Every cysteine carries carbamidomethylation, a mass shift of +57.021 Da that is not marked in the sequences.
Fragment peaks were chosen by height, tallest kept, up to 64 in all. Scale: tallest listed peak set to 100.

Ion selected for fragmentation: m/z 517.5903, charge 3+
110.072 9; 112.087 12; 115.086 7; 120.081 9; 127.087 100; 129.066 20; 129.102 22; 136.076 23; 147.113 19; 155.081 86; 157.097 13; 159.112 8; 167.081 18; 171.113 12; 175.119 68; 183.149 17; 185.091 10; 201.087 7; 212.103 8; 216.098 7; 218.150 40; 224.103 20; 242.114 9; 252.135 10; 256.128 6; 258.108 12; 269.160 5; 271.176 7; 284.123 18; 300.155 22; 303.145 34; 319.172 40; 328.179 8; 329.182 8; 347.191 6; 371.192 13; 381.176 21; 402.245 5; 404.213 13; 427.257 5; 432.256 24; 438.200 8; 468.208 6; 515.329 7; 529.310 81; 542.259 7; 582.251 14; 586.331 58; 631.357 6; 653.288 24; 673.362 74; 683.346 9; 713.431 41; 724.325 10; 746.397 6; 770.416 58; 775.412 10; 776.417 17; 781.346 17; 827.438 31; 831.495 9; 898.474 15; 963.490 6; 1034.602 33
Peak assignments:
ion	m/z
y1+	175.119
y3+	319.172
y4+	432.256
y5+	529.310
y6+	586.331
y7+	673.362
y8+	770.416
y9+	827.438
y10+	898.474
b2+	155.081
b3+	252.135
b5+	438.200
b7+	582.251
b8+	653.288
b9+	724.325
b10+	781.346
y7-H2O++	328.179
a2+	127.087
internal GA	129.066
internal PS-CO	157.097
internal PS-H2O	167.081
internal IG	171.113
internal PS	185.091
internal SGA	216.098
internal GPS-H2O	224.103
internal GPS	242.114
internal PGE	284.123
internal PPGE	381.176
internal PPGES	468.208
immonium R-NH3	112.087
Peptide: GPPGESGAAGPSGPIGSR
How sure: 99%
Alternatives: -
Modifications: none
Molecular formula: C64H103N21O24
Monoisotopic mass: 1549.7485 Da
Error: +0.4 ppm
Bonds covered: 13 of 17
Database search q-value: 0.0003
Protein: Collagen alpha-2(I) chain (COL1A2, O46392)
Protein positions: 592-609
Protein's organism: Canis lupus
Observed mass: 1549.749 Da
Order taken from the database: G1-P2, G4-E5, S6-G7, G16-S17

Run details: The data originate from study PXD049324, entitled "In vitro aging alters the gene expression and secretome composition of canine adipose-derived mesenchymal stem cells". In terms of species, the sample is from Canis lupus familiaris. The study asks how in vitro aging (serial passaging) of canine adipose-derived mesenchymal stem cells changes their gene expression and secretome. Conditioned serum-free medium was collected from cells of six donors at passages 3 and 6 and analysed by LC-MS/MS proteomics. Experimental condition: strain: adipose-derived mesenchymal stem cells; material: secretome (conditioned culture medium); health: healthy donor; medium: serum-free DMEM low glucose, 48 h; extract: TCA/deoxycholate protein precipitation, trypsin digest. The protease here was trypsin. The mass spectrometer was Q Exactive Plus.